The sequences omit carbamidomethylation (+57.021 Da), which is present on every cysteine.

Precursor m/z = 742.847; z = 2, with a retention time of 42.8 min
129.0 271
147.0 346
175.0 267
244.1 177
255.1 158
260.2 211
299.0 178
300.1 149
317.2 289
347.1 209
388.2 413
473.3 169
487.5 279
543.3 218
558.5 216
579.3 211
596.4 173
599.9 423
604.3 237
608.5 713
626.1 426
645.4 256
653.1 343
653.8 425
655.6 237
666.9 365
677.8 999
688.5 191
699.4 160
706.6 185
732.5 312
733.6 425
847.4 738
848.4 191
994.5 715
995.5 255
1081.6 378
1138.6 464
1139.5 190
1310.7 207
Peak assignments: 317.2 [y3]; 388.2 [y4]; 487.5 [y5]; 558.5 [y6]; 645.4 [y7]; 732.5 [y8]; 847.4 [y9]; 994.5 [y10]; 1081.6 [y11]; 1138.6 [y12]; 1310.7 [y14]; 699.4 [y15++]; 175.0 [b2]; 347.1 [b4]; 129.0 [y1-H2O]; 473.3 [b6-H2O]; 147.0 [y1 or a2]; 733.6 [precursor-H2O++]; 848.4 [y9 13C]; 995.5 [y10 13C]; 1139.5 [y12 13C]
Putative peptide: SSGDGSFDSSAVAAVK
Certainty: 99%
Chemical formula: C61H97N17O26
Bond coverage: 12 of 15

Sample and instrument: The digesting enzyme was trypsin. Instrument and fragmentation method: Orbitrap Fusion, HCD. Fragment tolerance: 0.5 m/z.